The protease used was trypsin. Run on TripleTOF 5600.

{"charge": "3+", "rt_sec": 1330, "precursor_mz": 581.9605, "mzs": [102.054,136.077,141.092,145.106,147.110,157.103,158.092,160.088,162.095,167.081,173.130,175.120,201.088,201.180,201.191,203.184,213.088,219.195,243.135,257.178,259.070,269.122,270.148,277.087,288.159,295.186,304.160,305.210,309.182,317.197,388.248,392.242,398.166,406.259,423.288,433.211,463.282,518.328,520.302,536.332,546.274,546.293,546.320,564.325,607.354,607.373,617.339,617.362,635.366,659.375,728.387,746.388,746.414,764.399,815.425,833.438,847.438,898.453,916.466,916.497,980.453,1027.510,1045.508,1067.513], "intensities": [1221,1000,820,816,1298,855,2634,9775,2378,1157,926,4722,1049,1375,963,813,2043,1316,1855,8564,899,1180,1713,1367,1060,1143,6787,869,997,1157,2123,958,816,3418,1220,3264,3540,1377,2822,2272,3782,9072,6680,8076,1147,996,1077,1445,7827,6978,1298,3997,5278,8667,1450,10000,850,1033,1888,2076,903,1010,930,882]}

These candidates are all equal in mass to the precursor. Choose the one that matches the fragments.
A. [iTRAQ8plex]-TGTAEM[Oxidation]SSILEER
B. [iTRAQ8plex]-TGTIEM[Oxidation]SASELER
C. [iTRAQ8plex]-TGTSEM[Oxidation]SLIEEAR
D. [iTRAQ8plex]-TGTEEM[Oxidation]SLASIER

Option A. Matched b and y fragment ions: 13 for A, 6 for B, 4 for C and 6 for D.

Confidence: 99%
Matched peaks:
y(7) 833.438
y(4) 546.293
b(5) 764.399
b(3) 564.325
b(4) 635.366
y(5) 659.375
y(2) 304.160
b(3)-18 546.320
y(6) 746.414
y(1) 175.120
b(5)-18 746.388
b(2) 463.282
b(1) 406.259
y(3) 433.211
y(1)-17 158.092
a(3) 536.332
internal LE 243.135
y(7)-18 815.425
b(4)-18 617.362
internal EM[Oxidation] 277.087
y(6)-18 728.387
imm(E) 102.054
internal AE 201.088
a(4) 607.373
y(8) 980.453
b(8)-18 1067.513
cleaved tag 305.210